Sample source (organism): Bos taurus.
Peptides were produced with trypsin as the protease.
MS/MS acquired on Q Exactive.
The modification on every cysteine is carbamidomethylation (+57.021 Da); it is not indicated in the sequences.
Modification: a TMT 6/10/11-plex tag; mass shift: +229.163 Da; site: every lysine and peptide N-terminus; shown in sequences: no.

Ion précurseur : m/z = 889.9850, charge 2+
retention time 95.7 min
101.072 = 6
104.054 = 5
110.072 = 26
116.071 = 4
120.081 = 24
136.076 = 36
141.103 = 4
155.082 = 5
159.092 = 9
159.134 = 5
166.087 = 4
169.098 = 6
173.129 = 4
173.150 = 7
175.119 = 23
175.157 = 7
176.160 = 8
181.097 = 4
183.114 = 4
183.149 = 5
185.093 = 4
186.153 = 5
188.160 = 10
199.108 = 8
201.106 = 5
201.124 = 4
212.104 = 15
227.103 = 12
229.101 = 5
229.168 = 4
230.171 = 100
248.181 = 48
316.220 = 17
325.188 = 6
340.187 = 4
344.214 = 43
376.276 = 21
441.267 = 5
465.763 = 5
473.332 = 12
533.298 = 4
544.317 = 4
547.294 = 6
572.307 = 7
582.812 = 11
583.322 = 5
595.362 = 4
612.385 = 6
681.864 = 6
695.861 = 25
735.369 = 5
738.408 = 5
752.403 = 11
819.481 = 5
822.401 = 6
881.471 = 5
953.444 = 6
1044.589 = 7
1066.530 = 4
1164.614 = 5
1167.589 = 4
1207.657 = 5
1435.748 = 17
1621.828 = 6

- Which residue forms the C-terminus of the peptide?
  Arginine, i.e. R.

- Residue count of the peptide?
  13 amino acid residues.

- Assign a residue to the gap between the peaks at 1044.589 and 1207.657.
  They sit 163.068 apart, and that matches tyrosine (Y) (residue mass 163.063).

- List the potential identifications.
    NPMYSMITPNILR | 99%

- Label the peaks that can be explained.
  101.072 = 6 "unknown"
104.054 = 5 "imm M"
110.072 = 26 "unknown"
116.071 = 4 "unknown"
120.081 = 24 "unknown"
136.076 = 36 "imm Y"
141.103 = 4 "unknown"
155.082 = 5 "unknown"
159.092 = 9 "unknown"
159.134 = 5 "unknown"
166.087 = 4 "unknown"
169.098 = 6 "unknown"
173.129 = 4 "unknown"
173.150 = 7 "unknown"
175.119 = 23 "y1"
175.157 = 7 "unknown"
176.160 = 8 "unknown"
181.097 = 4 "unknown"
183.114 = 4 "unknown"
183.149 = 5 "unknown"
185.093 = 4 "unknown"
186.153 = 5 "unknown"
188.160 = 10 "unknown"
199.108 = 8 "unknown"
201.106 = 5 "unknown"
201.124 = 4 "unknown"
212.104 = 15 "unknown"
227.103 = 12 "unknown"
229.101 = 5 "unknown"
229.168 = 4 "unknown"
230.171 = 100 "tag ion"
248.181 = 48 "unknown"
316.220 = 17 "a1"
325.188 = 6 "int PNI"
340.187 = 4 "unknown"
344.214 = 43 "b1"
376.276 = 21 "unknown"
441.267 = 5 "b2"
465.763 = 5 "unknown"
473.332 = 12 "unknown"
533.298 = 4 "unknown"
544.317 = 4 "a3"
547.294 = 6 "unknown"
572.307 = 7 "b3"
582.812 = 11 "unknown"
583.322 = 5 "unknown"
595.362 = 4 "y5-NH3"
612.385 = 6 "y5"
681.864 = 6 "unknown"
695.861 = 25 "unknown"
735.369 = 5 "b4"
738.408 = 5 "unknown"
752.403 = 11 "unknown"
819.481 = 5 "unknown"
822.401 = 6 "b5"
881.471 = 5 "parent-NH3++"
953.444 = 6 "b6"
1044.589 = 7 "y9"
1066.530 = 4 "b7"
1164.614 = 5 "unknown"
1167.589 = 4 "unknown"
1207.657 = 5 "y10"
1435.748 = 17 "y12"
1621.828 = 6 "unknown"

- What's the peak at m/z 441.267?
  The ion b2 accounts for m/z 441.267: the first 2 residues (NP), charge 1+.

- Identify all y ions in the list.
  y1, y5, y9, y10 and y12.

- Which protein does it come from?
  Complement C3 (C3, Q2UVX4), residues 23 to 35.

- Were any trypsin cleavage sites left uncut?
  None were missed.